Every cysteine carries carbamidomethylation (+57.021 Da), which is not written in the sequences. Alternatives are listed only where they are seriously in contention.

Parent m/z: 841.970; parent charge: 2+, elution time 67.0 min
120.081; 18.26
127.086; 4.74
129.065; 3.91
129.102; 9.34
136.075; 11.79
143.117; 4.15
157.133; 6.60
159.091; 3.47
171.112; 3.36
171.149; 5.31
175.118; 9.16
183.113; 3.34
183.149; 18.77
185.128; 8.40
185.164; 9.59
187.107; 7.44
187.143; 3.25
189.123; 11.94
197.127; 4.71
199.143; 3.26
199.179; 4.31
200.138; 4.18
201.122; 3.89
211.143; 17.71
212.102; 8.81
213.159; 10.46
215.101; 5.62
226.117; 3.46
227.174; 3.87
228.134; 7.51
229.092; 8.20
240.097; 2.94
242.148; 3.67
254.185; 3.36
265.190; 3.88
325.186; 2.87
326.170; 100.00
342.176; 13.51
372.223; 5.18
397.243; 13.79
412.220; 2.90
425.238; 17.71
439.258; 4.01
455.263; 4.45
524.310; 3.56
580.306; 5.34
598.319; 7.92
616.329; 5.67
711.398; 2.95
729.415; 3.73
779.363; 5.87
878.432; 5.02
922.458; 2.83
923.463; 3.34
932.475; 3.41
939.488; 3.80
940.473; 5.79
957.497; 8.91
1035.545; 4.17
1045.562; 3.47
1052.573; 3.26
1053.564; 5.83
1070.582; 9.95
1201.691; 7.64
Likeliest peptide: LAGTSSVINNLPLDVVA
Match probability: 90%
Mods: none
Molecular formula: C74H127N19O25
Intensity explained: 19%
Cleavages seen: 7 of 16
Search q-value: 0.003
Cleavage: one end was not made by the enzyme
Order not shown by the fragments: L1-A2, T4-V7, P12-V15, V16-A17
Fragment annotation:
120.081; 18.26 [n/a]
127.086; 4.74 [n/a]
129.065; 3.91 [n/a]
129.102; 9.34 [n/a]
136.075; 11.79 [n/a]
143.117; 4.15 [n/a]
157.133; 6.60 [a2+]
159.091; 3.47 [n/a]
171.112; 3.36 [y2-H2O+]
171.149; 5.31 [n/a]
175.118; 9.16 [n/a]
183.113; 3.34 [n/a]
183.149; 18.77 [n/a]
185.128; 8.40 [b2+]
185.164; 9.59 [n/a]
187.107; 7.44 [n/a]
187.143; 3.25 [n/a]
189.123; 11.94 [y2+]
197.127; 4.71 [n/a]
199.143; 3.26 [n/a]
199.179; 4.31 [n/a]
200.138; 4.18 [n/a]
201.122; 3.89 [n/a]
211.143; 17.71 [n/a]
212.102; 8.81 [n/a]
213.159; 10.46 [n/a]
215.101; 5.62 [n/a]
226.117; 3.46 [n/a]
227.174; 3.87 [n/a]
228.134; 7.51 [n/a]
229.092; 8.20 [n/a]
240.097; 2.94 [n/a]
242.148; 3.67 [b3+]
254.185; 3.36 [n/a]
265.190; 3.88 [n/a]
325.186; 2.87 [b4-H2O+]
326.170; 100.00 [n/a]
342.176; 13.51 [n/a]
372.223; 5.18 [n/a]
397.243; 13.79 [n/a]
412.220; 2.90 [b5-H2O+]
425.238; 17.71 [n/a]
439.258; 4.01 [n/a]
455.263; 4.45 [n/a]
524.310; 3.56 [n/a]
580.306; 5.34 [n/a]
598.319; 7.92 [b7-H2O+]
616.329; 5.67 [b7+]
711.398; 2.95 [b8-H2O+]
729.415; 3.73 [b8+]
779.363; 5.87 [n/a]
878.432; 5.02 [n/a]
922.458; 2.83 [n/a]
923.463; 3.34 [n/a]
932.475; 3.41 [n/a]
939.488; 3.80 [b10-H2O+]
940.473; 5.79 [b10-NH3+]
957.497; 8.91 [b10+]
1035.545; 4.17 [n/a]
1045.562; 3.47 [n/a]
1052.573; 3.26 [b11-H2O+]
1053.564; 5.83 [b11-NH3+]
1070.582; 9.95 [b11+]
1201.691; 7.64 [n/a]

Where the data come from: Proteins were cut into peptides with trypsin. Spectra were acquired by HCD fragmentation.